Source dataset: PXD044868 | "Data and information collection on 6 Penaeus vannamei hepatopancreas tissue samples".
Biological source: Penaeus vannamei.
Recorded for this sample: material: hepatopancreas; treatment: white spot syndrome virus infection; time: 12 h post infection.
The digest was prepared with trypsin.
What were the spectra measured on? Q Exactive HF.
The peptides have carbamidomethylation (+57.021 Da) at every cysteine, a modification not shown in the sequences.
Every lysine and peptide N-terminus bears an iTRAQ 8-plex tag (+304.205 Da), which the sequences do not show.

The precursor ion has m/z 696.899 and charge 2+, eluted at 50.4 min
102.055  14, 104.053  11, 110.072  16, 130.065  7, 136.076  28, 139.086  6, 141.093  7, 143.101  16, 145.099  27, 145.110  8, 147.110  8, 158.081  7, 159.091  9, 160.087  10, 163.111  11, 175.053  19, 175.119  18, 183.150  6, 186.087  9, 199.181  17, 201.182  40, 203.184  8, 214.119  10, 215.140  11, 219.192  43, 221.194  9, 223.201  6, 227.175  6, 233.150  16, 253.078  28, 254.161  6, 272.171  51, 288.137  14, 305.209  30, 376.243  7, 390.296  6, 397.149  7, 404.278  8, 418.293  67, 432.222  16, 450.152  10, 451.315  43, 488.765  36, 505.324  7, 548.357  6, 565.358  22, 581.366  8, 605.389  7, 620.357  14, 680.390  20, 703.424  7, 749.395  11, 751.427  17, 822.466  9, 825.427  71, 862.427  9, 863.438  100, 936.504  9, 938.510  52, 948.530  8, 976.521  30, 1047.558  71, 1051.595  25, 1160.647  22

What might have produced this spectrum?
LSDENLALIT
Confidence: 99%
Other possibilities: none close

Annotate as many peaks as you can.
102.055 → y1-H2O
215.140 → y2-H2O
233.150 → y2
305.209 → whole tag
390.296 → a1
418.293 → b1
505.324 → b2
620.357 → b3
749.395 → b4
863.438 → b5
948.530 → a6
976.521 → b6
1047.558 → b7
1160.647 → b8